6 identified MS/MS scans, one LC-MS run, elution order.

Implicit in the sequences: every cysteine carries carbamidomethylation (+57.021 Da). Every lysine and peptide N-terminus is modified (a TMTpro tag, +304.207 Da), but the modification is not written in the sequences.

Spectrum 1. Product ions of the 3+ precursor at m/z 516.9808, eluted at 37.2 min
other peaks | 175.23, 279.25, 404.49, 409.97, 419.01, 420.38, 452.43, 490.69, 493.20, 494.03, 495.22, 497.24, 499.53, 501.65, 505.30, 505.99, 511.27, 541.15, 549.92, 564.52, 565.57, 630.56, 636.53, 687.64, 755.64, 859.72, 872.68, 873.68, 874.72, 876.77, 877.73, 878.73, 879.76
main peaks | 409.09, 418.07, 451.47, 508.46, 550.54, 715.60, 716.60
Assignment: DVPVPTNAK
How sure: 0.85
Monoisotopic mass: 1547.9168 Da
Matched intensity: 46%
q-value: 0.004
Interpreted peaks: y5++ = 418.07, b1 = 420.38, y1 = 451.47, y1 M+1 = 452.43, y2-NH3 or b7-H2O++ = 505.30, parent-H2O+++ = 511.27, b8++ = 549.92, y3 = 636.53, b4 = 715.60, b4 M+1 = 716.60

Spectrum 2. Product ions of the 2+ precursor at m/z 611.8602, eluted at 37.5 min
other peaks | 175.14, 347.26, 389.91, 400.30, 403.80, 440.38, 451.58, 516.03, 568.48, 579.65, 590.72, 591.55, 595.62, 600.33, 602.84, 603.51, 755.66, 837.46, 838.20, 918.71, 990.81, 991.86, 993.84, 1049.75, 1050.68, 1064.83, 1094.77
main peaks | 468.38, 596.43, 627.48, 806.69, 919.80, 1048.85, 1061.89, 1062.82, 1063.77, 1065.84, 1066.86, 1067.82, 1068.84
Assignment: YQPLLER
How sure: 0.99
Monoisotopic mass: 1221.7042 Da
Matched intensity: 36%
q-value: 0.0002
Interpreted peaks: y1 = 175.14, y3-NH3 = 400.30, a1 = 440.38, b1 = 468.38, a2 = 568.48, b2-NH3 = 579.65, b2 = 596.43, parent-H2O++ = 602.84, y5 = 627.48, y6 = 755.66, b4 = 806.69, b5 = 919.80, b6 = 1048.85, b6 M+1 = 1049.75

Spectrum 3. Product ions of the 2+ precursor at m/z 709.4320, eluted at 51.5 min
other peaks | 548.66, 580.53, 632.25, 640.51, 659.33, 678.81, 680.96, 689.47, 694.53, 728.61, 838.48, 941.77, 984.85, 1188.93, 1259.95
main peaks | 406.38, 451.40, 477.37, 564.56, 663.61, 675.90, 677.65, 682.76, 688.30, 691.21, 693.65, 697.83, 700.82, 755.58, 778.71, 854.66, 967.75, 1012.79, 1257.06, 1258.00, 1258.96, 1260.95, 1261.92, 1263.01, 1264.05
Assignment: TAYDVLK
How sure: 0.99
Monoisotopic mass: 1416.8474 Da
Matched intensity: 41%
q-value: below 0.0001
Interpreted peaks: b1 = 406.38, y1 = 451.40, b2 = 477.37, y2 = 564.56, b3 = 640.51, y3 = 663.61, parent-H2O++ = 700.82, b4 = 755.58, y4 = 778.71, b5 = 854.66, y5 = 941.77, b6 = 967.75, y6 = 1012.79

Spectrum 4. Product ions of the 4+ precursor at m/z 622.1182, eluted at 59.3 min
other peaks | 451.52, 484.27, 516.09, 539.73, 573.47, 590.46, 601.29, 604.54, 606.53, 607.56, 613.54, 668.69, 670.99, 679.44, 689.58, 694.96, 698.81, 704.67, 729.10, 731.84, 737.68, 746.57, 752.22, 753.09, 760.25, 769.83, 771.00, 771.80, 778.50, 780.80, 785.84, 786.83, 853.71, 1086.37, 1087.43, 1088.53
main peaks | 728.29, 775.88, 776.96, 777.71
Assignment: DKDMLEDKFK
How sure: 0.98
Monoisotopic mass: 2484.4404 Da
Matched intensity: 19%
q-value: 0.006
Interpreted peaks: y1 = 451.52, b3++ = 484.27, y3++ = 516.09, y4++ = 573.47, b5++ = 606.53, b6++ = 670.99, y9+++ = 689.58, b7++ = 728.29, y7++ = 760.25

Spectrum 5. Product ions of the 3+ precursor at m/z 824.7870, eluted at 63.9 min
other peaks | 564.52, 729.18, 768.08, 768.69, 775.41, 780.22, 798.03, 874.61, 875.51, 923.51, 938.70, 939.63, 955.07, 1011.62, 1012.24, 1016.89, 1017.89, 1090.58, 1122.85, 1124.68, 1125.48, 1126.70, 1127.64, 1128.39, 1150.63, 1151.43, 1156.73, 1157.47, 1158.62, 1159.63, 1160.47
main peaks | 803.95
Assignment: M(ox)NQEDFQSRPILELK
How sure: 0.90
Monoisotopic mass: 2471.3339 Da
Matched intensity: 4%
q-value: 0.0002
Interpreted peaks: b9++ = 729.18, y10++ = 768.08

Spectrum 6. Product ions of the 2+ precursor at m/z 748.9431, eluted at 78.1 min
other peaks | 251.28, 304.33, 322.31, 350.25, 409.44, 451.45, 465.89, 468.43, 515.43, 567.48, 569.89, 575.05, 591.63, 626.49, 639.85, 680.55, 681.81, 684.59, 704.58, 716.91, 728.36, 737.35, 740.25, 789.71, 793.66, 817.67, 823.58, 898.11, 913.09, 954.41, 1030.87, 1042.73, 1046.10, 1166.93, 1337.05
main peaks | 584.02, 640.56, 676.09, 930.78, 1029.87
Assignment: GENVLLVHLAQ
How sure: 0.99
Monoisotopic mass: 1495.8683 Da
Matched intensity: 83%
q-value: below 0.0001
Interpreted peaks: y4-NH3 = 451.45, y4 = 468.43, y5 = 567.48, b8++ = 584.02, b9++ = 640.56, b10++ = 676.09, y6 = 680.55, b4 = 704.58, parent-H2O++ = 740.25, a5 = 789.71, y7 = 793.66, b5 = 817.67, b6 = 930.78, b7 = 1029.87, b7 M+1 = 1030.87, b8 = 1166.93

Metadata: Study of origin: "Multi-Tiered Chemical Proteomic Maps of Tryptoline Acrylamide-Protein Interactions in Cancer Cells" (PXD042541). Derived from Homo sapiens. The enzyme used for digestion was trypsin. MS2 fragmentation method: CID. Expect fragment mass errors of up to 0.5 m/z.